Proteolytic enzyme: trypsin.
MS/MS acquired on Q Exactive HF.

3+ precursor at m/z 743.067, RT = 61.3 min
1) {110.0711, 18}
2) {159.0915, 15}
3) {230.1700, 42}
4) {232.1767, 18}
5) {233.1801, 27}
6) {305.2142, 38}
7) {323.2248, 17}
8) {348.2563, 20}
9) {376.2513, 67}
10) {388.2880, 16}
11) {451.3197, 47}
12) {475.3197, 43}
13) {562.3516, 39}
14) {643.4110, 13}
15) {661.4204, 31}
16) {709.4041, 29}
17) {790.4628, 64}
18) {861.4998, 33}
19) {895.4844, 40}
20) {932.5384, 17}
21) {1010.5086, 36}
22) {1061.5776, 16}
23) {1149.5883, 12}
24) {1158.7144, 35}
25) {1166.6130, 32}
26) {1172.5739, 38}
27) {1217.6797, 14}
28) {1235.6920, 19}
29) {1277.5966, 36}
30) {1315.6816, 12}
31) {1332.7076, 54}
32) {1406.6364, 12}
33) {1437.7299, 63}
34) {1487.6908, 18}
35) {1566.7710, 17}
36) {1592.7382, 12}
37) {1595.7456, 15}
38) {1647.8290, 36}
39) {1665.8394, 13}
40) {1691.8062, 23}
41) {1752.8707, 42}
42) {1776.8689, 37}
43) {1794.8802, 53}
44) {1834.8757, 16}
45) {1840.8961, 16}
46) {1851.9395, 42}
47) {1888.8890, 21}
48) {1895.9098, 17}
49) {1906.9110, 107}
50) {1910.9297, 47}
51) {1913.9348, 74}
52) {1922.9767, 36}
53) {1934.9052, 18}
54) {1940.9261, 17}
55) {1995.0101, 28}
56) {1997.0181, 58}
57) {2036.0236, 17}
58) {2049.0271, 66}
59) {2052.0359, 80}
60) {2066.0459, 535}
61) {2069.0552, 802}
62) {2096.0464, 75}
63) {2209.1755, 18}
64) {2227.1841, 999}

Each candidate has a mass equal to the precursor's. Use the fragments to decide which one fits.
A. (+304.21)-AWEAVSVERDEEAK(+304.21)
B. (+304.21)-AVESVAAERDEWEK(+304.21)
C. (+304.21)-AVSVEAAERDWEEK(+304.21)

Answer: C

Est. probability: 0.99
Peak identities: 451.3197 (y1 +K(+304.21)) | 709.4041 (y3 +EE) | 895.4844 (y4 +W) | 1010.5086 (y5 +D) | 1166.6130 (y6 +R) | 1437.7299 (y9 +AAE) | 1566.7710 (y10 +E) | 1665.8394 (y11 +V) | 1752.8707 (y12 +S) | 1851.9395 (y13 +V) | 376.2513 (b1 +(+304.21)-A) | 475.3197 (b2 +V) | 562.3516 (b3 +S) | 661.4204 (b4 +V) | 790.4628 (b5 +E) | 861.4998 (b6 +A) | 932.5384 (b7 +A) | 1061.5776 (b8 +E) | 1217.6797 (b9 +R) | 1332.7076 (b10 +D) | 1647.8290 (b12 +WE) | 1776.8689 (b13 +E) | 1149.5883 (y6-NH3) | 643.4110 (b4-H2O) | 1315.6816 (b10-NH3) | 348.2563 (a1) | 2227.1841 (parent) | 159.0915 (immonium W) | 305.2142 (cleaved tag)